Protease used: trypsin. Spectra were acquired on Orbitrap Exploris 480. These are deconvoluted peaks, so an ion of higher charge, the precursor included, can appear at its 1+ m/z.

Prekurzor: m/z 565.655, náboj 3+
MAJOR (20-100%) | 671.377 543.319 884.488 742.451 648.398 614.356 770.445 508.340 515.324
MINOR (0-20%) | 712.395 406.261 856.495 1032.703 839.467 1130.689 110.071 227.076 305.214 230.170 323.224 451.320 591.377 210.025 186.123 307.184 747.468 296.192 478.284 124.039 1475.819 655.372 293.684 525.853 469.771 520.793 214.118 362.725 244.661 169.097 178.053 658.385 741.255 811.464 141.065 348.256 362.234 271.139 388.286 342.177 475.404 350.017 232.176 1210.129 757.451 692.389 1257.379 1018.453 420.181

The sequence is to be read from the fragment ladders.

In neutral form, the 3+ precursor at m/z 565.655 has a mass of 1693.943 Da.

Reading from the C-terminal end, the y series starts at water plus a proton (19.018):
y1 451.320: +432.302 = K(+304.21)
y2 508.340: +57.020 = G
y3 655.372: +147.032 = M(+15.99)
y4 712.395: +57.023 = G
y5 811.464: +99.069 = V
The last y ion falls 883.49 short of MH+, which corresponds to a gap that this step does not resolve

b fragments, read from the N-terminus, starting with one proton (1.007):
b1 406.261: +405.254 = T with the terminal +304.21
b2 543.319: +137.058 = H
b3 614.356: +71.037 = A
b4 671.377: +57.021 = G
b5 770.445: +99.068 = V
b6 884.488: +114.043 = N

The match is [TMTpro]-THAGVNVGM[Oxidation]GK[TMTpro] (calculated mass 1693.943 Da).

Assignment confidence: high
Fragment annotation: [(671.38, "b4"), (543.32, "b2"), (884.49, "b6"), (742.45, "a5"), (648.40, "y4-CH4SO"), (614.36, "b3"), (770.45, "b5"), (508.34, "y2"), (515.32, "a2"), (712.40, "y4"), (406.26, "b1"), (856.50, "a6"), (110.07, "immonium H"), (305.21, "intact tag"), (451.32, "y1"), (591.38, "y3-CH4SO"), (186.12, "VN-CO internal"), (747.47, "y5-CH4SO"), (655.37, "y3"), (520.79, "b8++"), (214.12, "VN internal"), (811.46, "y5"), (271.14, "GVN internal"), (342.18, "AGVN internal")]